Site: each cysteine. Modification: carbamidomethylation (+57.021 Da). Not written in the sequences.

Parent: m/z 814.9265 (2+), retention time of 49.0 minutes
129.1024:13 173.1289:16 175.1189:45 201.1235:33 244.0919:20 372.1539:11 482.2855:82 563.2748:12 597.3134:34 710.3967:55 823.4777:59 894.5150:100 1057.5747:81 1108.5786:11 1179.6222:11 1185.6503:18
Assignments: y1 +R 175.1189; y4 +GHL 482.2855; y5 +D 597.3134; y6 +L 710.3967; y7 +I 823.4777; y8 +A 894.5150; y9 +Y 1057.5747; y10 +Q 1185.6503; b2 +VT 201.1235; a2 173.1289; internal DQ 244.0919; internal DQQ 372.1539
Peptide: VTDQQYAILDGHLR, probability 99%
Modifications: none; Molecular formula: C71H113N21O23; Theoretical neutral mass: 1627.8318 Da; Backbone bonds with an ion: 9 of 13; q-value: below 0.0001; Measured neutral mass: 1627.838 Da; Order taken from the database: V1-T2, D3-Q4, G11-L13

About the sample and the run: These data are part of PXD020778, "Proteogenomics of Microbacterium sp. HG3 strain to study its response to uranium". Origin (species): Microbacterium sp. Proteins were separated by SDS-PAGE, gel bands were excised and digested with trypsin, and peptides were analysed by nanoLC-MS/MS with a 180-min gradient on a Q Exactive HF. Sample conditions: strain: HG3. Proteins were cut into peptides with trypsin. MS/MS acquired on Q Exactive HF.